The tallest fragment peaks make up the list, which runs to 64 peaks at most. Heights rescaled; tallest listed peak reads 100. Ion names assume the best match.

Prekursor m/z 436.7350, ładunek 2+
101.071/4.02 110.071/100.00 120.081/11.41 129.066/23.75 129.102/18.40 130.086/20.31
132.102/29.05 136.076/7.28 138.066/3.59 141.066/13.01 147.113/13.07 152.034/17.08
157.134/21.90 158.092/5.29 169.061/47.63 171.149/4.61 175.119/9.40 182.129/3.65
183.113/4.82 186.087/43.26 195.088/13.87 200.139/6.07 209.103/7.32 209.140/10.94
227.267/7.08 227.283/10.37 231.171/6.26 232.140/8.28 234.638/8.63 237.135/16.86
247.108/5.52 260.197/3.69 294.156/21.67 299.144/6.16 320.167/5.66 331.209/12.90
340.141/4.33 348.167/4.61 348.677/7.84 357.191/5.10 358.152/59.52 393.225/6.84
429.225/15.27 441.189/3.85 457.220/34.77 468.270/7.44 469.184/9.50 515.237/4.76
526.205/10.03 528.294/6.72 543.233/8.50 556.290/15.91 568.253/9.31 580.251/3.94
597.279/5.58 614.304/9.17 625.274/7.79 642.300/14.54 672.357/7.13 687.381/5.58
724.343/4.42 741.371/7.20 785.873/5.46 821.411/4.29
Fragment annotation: {"y1 +I": 132.102, "y2 +V": 231.171, "y6": 687.381, "b2 +GQ": 186.087, "b5 +YGH": 543.233, "b6 +V": 642.300, "b7 +V": 741.371, "b2-17": 169.061, "b5-17": 526.205, "b6-17": 625.274, "b7-17": 724.343, "a2": 158.092, "a5": 515.237, "a6": 614.304, "internal GHV": 294.156, "internal YGH": 358.152, "internal GHVV": 393.225, "internal YGHV": 457.220, "imm Q": 101.071, "imm H": 110.071, "imm Y": 136.076}
Proposed peptides: {"GQYGHVVI": "45%", "GQYGHVVL": "45%"}
Mass alone cannot separate the I and L versions.
Precursor neutral mass: 871.455 Da

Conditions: Peptides were generated by digestion with trypsin. Peptide fragmentation: HCD.